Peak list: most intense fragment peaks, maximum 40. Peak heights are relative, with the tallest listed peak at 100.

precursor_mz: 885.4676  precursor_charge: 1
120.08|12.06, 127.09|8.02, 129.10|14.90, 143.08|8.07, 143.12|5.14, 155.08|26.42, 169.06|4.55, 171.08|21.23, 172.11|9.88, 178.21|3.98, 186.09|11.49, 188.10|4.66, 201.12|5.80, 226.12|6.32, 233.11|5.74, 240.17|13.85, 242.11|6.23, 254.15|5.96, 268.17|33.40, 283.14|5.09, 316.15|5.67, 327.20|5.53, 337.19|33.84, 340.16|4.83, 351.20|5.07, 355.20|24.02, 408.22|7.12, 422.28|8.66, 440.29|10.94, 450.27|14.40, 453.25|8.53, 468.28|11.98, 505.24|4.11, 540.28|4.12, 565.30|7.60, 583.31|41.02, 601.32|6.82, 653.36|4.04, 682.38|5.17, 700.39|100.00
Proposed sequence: GQPGLSLDV
Conf.: confident
Modifications: none; Theoretical neutral mass: 884.4603 Da; Mass error: -0.0 ppm; Bond coverage: 6 of 8; Source protein: 60 kDa lysophospholipase (ASPG, Q86U10); Protein's organism: Homo sapiens; Neutral mass: 884.460 Da; Stretches of unproven order: G1-Q2, D8-V9
Annotated peaks: 186.09: b2, 233.11: y2, 268.17: int(PGL), 283.14: b3, 316.15: int(SLD), 340.16: b4, 355.20: int(PGLS), 453.25: b5, 468.28: int(PGLSL), 540.28: b6, 583.31: int(PGLSLD), 653.36: b7, 682.38: y7-18, 700.39: y7

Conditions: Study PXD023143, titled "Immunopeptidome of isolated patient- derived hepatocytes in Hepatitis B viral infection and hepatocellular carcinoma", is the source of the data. The biological source of the sample is Homo sapiens. Recorded for this sample: extract: HLA-I bound peptides (immunoprecipitation). No enzymatic digestion preceded the measurement of these peptides. Measured on Orbitrap Fusion Lumos (HCD).